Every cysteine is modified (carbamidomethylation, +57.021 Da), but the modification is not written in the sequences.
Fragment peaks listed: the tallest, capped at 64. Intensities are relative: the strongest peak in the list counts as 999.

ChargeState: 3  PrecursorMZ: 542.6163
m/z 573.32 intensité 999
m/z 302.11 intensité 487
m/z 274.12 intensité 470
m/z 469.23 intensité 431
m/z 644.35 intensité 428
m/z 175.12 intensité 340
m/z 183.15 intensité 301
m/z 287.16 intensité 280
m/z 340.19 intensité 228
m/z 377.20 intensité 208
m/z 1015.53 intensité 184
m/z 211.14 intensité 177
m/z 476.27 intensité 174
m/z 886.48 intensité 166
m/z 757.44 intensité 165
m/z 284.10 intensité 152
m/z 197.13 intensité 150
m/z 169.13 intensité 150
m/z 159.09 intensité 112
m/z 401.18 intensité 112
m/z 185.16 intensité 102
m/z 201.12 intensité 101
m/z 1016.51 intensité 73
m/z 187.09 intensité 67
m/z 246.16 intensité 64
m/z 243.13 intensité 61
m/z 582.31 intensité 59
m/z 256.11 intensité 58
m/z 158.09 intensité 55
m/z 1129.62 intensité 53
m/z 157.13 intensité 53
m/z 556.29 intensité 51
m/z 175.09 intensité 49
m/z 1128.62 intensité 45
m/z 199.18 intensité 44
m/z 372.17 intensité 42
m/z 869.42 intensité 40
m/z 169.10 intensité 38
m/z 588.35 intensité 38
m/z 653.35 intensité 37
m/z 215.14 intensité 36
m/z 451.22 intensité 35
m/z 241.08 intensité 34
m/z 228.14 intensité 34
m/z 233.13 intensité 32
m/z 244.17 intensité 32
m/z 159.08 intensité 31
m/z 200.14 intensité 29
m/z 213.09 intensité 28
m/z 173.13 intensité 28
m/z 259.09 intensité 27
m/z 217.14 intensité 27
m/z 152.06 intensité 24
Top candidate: DWVPLEEIAPVMAR 0.99
Modifications: none
Theoretical neutral mass: 1624.8283 Da
Precursor error: -0.8 ppm
Share of listed intensity explained: 87%
Cleavages seen: 12 of 13
Source protein: Biosynthetic peptidoglycan transglycosylase (mtgA, Q3V7J1)
Observed mass: 1624.827 Da
Order not fixed by the main ion series: D1-W2
Matched peaks: 175.12 -> y1 | 246.16 -> y2 | 377.20 -> y3 | 476.27 -> y4 | 573.32 -> y5 | 287.16 -> y5^2 | 644.35 -> y6 | 757.44 -> y7 | 886.48 -> y8 | 1015.53 -> y9 | 1128.62 -> y10 | 302.11 -> b2 | 401.18 -> b3 | 158.09 -> y1-NH3 | 556.29 -> y5-NH3 | 284.10 -> b2-H2O | 274.12 -> a2 | 169.10 -> int AP | 169.13 -> int VP-CO | 183.15 -> int PL-CO | 197.13 -> int VP | 211.14 -> int PL | 215.14 -> int LE-CO | 241.08 -> int EE-H2O | 243.13 -> int LE | 259.09 -> int EE | 340.19 -> int PLE | 372.17 -> int LEE | 469.23 -> int PLEE | 582.31 -> int PLEEI | 653.35 -> int PLEEIA | 159.09 -> Imm-W | 1129.62 -> y10 13C

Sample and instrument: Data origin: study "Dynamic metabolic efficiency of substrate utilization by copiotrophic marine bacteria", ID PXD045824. Species listed for the study: Alteromonas macleodii and Ruegeria pomeroyi DSS-3. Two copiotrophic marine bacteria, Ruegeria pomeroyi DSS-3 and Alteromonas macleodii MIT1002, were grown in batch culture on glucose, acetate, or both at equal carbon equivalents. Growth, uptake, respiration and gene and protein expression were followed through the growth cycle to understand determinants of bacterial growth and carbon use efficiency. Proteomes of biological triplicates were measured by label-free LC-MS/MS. Recorded for this sample: strain: DSS-3; material: cells; medium: glucose + acetate. Enzyme used for proteolysis: trypsin. Mass spectrometer used: Orbitrap Fusion.